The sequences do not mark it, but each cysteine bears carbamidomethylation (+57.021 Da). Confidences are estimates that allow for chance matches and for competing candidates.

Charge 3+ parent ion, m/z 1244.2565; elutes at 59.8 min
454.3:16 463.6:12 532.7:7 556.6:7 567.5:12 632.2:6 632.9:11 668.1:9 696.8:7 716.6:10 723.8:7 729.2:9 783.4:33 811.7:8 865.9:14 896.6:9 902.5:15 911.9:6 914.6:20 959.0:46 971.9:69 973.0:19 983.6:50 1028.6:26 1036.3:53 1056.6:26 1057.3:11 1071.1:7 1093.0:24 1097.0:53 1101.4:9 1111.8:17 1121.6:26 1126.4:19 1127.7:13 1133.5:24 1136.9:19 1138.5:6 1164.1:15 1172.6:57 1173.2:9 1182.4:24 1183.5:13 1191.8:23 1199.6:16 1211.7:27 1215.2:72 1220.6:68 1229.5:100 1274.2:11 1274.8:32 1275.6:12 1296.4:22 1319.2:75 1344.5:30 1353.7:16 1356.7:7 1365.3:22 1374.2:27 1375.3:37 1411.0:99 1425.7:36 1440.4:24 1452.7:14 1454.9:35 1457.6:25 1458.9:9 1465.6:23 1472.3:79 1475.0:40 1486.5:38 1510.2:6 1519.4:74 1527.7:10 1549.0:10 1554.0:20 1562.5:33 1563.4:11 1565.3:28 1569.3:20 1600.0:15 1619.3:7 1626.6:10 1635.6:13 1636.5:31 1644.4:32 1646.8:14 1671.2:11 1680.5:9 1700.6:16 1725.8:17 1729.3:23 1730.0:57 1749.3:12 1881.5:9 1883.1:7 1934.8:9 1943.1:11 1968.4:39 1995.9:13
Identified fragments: {"y4": 567.5, "y6 +SE": 783.4, "y7 +L": 896.6, "y8 +S": 983.6, "y9 +Q": 1111.8, "y9(2+)": 556.6, "y10 +Y": 1274.8, "y12 +AL": 1458.9, "y16": 1943.1, "y16(2+)": 971.9, "y17(2+) +I": 1028.6, "y18(2+) +Q": 1093.0, "y24(2+)": 1411.0, "y25(2+) +S": 1454.9, "y26(2+) +E": 1519.4, "y28(2+) +YS": 1644.4, "y28(3+)": 1097.0, "y30(2+) +GL": 1729.3, "b21(2+)": 1172.6, "b22(2+) +L": 1229.5, "b26(2+)": 1475.0, "b29(2+) +SEQ": 1646.8, "y27-18(2+)": 1554.0, "b19-18(2+)": 1071.1}
Suggested sequence: CLGLYSESGQYSSDQIEKLNALYQSLSEQYTR
Conf.: 99%
Chemical formula: C161H248N42O58S
Precursor error: +0.2 ppm
Share of listed intensity explained: 35%
Residues whose order the peaks leave open: C1-L2, G3-L4, Y5-S6, G9-D14, E17-N20, S27-E28, Y30-R32

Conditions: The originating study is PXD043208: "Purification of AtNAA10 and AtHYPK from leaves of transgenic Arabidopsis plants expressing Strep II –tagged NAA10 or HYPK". Source organism: Arabidopsis thaliana. Strep II-tagged NAA10 (in Col-0 background) and HYPK (in hypk-3 mutant background) were expressed in transgenic Arabidopsis, and the tagged proteins were affinity-purified from leaves of six-week-old short-day soil-grown plants to identify interaction partners of the N-terminal acetyltransferase A complex by mass spectrometry. Sample conditions: material: leaf; time: 6 weeks after germination; medium: soil, short-day; extract: Strep-Tactin XT affinity pull-down eluate. Digested with trypsin. Fragment spectra were generated by CID and measured on Q Exactive HF. MS2 resolution: low (0.5 m/z tolerance).